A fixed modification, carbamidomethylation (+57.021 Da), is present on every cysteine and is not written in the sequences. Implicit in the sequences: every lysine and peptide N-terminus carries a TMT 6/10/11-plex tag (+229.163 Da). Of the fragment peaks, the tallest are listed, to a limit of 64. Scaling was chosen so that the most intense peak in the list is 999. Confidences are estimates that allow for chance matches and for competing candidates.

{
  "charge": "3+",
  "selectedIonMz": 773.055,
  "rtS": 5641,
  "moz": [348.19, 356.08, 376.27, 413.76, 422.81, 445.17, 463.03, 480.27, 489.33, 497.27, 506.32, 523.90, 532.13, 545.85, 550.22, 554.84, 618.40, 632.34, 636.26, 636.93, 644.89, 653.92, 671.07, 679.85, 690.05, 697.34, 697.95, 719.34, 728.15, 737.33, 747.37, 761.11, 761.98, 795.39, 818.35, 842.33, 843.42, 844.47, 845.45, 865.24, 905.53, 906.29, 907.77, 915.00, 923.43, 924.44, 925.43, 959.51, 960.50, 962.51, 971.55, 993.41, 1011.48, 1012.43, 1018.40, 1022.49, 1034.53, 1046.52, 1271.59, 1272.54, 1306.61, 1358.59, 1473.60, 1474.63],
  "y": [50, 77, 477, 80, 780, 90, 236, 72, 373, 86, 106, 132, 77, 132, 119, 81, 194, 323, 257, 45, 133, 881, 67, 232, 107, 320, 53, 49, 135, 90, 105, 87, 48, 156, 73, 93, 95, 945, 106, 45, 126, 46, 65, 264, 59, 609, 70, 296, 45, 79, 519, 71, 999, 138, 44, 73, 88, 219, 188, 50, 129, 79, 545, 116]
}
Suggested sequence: DTSVYESPYSDPEELK (confident)
Modifications: only the fixed ones
Theoretical neutral mass: 2316.1415 Da
Species: Homo sapiens
Measured neutral mass: 2316.143 Da
Order not shown by the fragments: D1-V4
Peaks accounted for: y1 at 376.27, y5 2+ at 422.81, y6 2+ at 480.27, y2 at 489.33, b7 2+ at 506.32, y7 2+ at 523.90, b8-H2O 2+ at 545.85, b8 2+ at 554.84, y3 at 618.40, b4 at 632.34, b9 2+ at 636.26, y9-H2O 2+ at 644.89, y9 2+ at 653.92, b10 2+ at 679.85, y10 2+ at 697.34, b11 2+ at 737.33, y4 at 747.37, b5 at 795.39, y12 2+ at 843.42, y5 at 844.47, y5 13C at 845.45, b14 2+ at 915.00, b6 at 924.44, b6 13C at 925.43, y6 at 959.51, y6 13C at 960.50, b15-H2O 2+ at 962.51, b15 2+ at 971.55, b7-H2O at 993.41, b7 at 1011.48, b7 13C at 1012.43, y7 at 1046.52, b9 at 1271.59, b9 13C at 1272.54, y9 at 1306.61, b10 at 1358.59, b11 at 1473.60, b11 13C at 1474.63

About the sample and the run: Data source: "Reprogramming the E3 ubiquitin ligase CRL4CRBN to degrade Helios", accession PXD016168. The origin of the sample is Homo sapiens. Sample conditions: run type: fraction series; strain: Jurkat; material: cells; health: T-cell acute lymphoblastic leukemia cell line; time: 4 hours; tmt channels: vehicle (DMSO) x3, ALV1 1 µM, ALV2 1 µM; fraction: 4. The proteins were cleaved with trypsin. MS/MS on Orbitrap Fusion Lumos, fragmentation by CID. Expect fragment mass errors of up to 0.5 m/z.